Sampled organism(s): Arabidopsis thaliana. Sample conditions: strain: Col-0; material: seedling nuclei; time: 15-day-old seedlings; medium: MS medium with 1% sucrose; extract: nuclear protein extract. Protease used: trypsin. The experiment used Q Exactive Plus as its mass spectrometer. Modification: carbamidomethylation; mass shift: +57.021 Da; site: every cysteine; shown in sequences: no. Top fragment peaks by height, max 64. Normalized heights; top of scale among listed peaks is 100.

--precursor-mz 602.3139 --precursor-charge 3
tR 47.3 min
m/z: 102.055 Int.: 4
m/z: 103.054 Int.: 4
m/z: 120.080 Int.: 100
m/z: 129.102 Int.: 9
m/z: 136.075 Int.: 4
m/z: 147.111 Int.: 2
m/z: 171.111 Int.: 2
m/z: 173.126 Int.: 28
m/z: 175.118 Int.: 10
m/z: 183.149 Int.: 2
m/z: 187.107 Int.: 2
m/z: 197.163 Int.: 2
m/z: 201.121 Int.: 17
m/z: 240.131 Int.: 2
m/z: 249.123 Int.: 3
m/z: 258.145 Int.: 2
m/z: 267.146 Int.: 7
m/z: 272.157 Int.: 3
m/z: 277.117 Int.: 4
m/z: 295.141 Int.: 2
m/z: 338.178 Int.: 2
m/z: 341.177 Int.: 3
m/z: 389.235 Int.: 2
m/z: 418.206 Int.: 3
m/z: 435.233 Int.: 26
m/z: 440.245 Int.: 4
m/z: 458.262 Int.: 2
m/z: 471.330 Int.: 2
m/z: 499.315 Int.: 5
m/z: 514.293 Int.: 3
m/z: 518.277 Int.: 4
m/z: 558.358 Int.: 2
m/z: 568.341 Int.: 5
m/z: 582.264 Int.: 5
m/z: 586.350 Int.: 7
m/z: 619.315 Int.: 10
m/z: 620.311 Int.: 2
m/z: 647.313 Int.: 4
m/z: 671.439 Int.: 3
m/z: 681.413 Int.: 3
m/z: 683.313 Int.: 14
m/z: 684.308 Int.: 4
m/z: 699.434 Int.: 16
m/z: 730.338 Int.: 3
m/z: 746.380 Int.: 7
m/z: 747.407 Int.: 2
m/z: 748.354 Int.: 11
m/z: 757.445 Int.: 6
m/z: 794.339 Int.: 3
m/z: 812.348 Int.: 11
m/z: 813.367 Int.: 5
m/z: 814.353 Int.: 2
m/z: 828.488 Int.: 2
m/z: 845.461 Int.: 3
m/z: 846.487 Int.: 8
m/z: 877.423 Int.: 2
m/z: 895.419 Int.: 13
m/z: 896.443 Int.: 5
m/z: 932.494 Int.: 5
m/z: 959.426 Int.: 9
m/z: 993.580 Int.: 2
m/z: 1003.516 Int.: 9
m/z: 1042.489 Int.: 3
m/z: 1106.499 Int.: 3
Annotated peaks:
102.055	imm(E)
120.080	imm(F)
136.075	imm(Y)
171.111	int. AV
173.126	int. IS-28
175.118	y1
187.107	int. VS
201.121	int. IS
240.131	int. SAV-18
249.123	int. FE-28
258.145	int. SAV
267.146	int. FF-28
272.157	int. ISA
277.117	int. FE
295.141	int. FF
338.178	y2
418.206	y3-17
435.233	y3
499.315	b5
558.358	a6
568.341	b6-18
582.264	y4
586.350	b6
619.315	y5-64
671.439	a7
681.413	b7-18
683.313	y5
699.434	b7
730.338	y12-17^2
748.354	y6-64
794.339	y6-18
812.348	y6
828.488	b8-18
846.487	b8
895.419	y7-64
959.426	y7
993.580	b9
1042.489	y8-64
1106.499	y8
What it could be:
  KISAVSIFFETM(ox)PYR	99%
PTMs: oxidation on M12 | Molecular formula: C84H129N19O23S | Monoisotopic mass: 1803.9229 Da | Bonds covered: 10 of 14 | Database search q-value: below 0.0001 | Order not fixed by the main ion series: K1-V5